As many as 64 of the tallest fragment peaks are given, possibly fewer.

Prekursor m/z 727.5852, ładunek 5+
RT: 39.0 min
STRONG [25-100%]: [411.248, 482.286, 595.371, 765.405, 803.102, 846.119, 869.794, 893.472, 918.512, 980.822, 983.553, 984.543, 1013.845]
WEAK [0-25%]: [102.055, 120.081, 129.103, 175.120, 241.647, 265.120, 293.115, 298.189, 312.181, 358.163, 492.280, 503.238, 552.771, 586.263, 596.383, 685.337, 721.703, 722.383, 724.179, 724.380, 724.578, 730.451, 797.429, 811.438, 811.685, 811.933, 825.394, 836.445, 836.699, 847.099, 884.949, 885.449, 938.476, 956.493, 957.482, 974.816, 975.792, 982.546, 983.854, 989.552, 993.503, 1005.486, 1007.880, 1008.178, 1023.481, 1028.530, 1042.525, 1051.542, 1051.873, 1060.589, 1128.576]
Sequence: EYVGHVTGLAAEIEELASRDNLRGTEEVLAVHR (probable, 90%)
Elemental formula: C156H253N47O53
Calculated mass: 3632.8547 Da
Precursor error: +9.6 ppm
Share of listed intensity explained: 62%
Bonds covered: 15 of 32
Protein: Phosphoenolpyruvate synthase (DVU_1833, Q72B07)
Protein positions: 679-711
Species: Nitratidesulfovibrio vulgaris
Stretches of unproven order: E1-Y2, V3-H5, T7-L9, E15-E27
Fragment ions: 175.120 y1 | 312.181 y2 | 411.248 y3 | 482.286 y4 | 241.647 y4(2+) | 595.371 y5 | 298.189 y5(2+) | 722.383 y19(3+) | 765.405 y20(3+) | 803.102 y21(3+) | 846.119 y22(3+) | 869.794 y23(3+) | 893.472 y24(3+) | 983.854 y27(3+) | 293.115 b2 | 586.263 b5 | 685.337 b6 | 956.493 b9 | 980.822 b27(3+) | 1013.845 b28(3+) | 1051.542 b29(3+) | 825.394 b8-H2O | 938.476 b9-H2O | 102.055 a1 | 265.120 a2 | 724.179 parent-NH3(5+) | 358.163 EEV internal | 724.380 parent-NH3(5+) M+1 | 724.578 parent-NH3(5+) M+2 | 1051.873 b29(3+) M+1
Likely interfering peptide: FAIRDMGMTVAAGMAIQVTAK, charge 3, m/z 728.05; its peaks: 730.451 y7 | 918.512 y9 | 989.552 y10 | 1023.481 b9 | 1060.589 y11

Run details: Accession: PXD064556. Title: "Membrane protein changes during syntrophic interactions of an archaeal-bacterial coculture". Organisms in this study: Nitratidesulfovibrio vulgaris str. Hildenborough and Methanococcus maripaludis S2. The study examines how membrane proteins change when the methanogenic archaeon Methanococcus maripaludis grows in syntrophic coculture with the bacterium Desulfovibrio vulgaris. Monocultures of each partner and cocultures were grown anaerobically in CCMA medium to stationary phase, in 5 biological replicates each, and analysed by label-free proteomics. Sample conditions: material: whole cells; medium: CCMA medium, anaerobic, 37 °C; time: stationary phase. Enzyme used for proteolysis: trypsin. The measurements used Orbitrap Exploris 480 as the mass spectrometer and HCD for fragmentation.